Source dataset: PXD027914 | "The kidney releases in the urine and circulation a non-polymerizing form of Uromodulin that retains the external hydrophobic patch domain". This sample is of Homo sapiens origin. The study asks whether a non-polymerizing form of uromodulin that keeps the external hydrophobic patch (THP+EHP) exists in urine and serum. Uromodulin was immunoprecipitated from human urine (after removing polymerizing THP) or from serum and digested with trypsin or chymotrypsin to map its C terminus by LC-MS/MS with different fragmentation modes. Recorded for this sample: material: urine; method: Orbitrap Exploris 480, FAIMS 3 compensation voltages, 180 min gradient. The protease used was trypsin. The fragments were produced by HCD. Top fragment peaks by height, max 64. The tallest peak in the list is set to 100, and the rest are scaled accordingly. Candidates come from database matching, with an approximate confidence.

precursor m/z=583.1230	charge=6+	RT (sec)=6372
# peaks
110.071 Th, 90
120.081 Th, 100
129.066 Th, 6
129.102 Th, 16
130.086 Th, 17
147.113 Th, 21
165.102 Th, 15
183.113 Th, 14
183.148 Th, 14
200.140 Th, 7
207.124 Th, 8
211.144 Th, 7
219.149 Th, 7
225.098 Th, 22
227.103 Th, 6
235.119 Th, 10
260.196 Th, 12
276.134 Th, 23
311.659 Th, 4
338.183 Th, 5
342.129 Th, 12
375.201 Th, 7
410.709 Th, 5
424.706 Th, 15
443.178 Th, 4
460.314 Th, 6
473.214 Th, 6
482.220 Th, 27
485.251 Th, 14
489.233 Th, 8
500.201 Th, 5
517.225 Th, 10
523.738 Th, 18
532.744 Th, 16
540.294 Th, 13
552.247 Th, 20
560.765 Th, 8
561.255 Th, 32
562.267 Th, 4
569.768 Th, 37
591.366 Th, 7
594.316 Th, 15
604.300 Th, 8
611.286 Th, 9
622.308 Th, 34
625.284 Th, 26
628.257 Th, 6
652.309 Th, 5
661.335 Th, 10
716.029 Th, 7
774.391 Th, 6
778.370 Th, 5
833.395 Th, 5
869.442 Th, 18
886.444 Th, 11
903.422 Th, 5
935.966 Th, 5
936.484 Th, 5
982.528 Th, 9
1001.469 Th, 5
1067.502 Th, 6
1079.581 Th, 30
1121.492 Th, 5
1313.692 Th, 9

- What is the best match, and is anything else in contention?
  HSLFHPEDTGQVFQVSHSFPHPLYDMSLLK
How sure: confident

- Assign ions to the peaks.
  110.071: imm H; 120.081: imm F; 129.102: y1-H2O; 130.086: y1-NH3; 147.113: y1; 183.148: internal PL-CO; 207.124: internal HP-CO; 211.144: internal PL; 225.098: b2; 227.103: internal PE; 235.119: internal HP; 260.196: y2; 276.134: internal FQ; 311.659: b5 2+; 338.183: b3; 342.129: internal PED; 375.201: internal QVF; 424.706: b7 2+; 443.178: internal PEDT; 460.314: y4; 473.214: b8-H2O 2+; 482.220: b8 2+; 485.251: b4; 489.233: internal PLYD; 500.201: internal PEDTG; 523.738: b9-H2O 2+; 532.744: b9 2+; 540.294: y9 2+; 552.247: b10-H2O 2+; 561.255: b10 2+; 594.316: a5; 604.300: b5-H2O; 622.308: b5; 625.284: b11 2+; 628.257: internal PEDTGQ; 716.029: y18 3+; 869.442: y7; 886.444: y15 2+; 982.528: y8; 1079.581: y9; 1121.492: b10; 1313.692: y11

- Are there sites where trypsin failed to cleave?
  Missed cleavages: none.

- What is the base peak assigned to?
  The ion imm F accounts for m/z 120.081: the immonium ion of phenylalanine.

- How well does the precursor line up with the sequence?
  The expected m/z is 583.1227, making the error +0.5 ppm.

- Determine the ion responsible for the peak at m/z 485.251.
  The identity of the m/z 485.251 peak is b4: the first 4 residues (HSLF), charge 1+.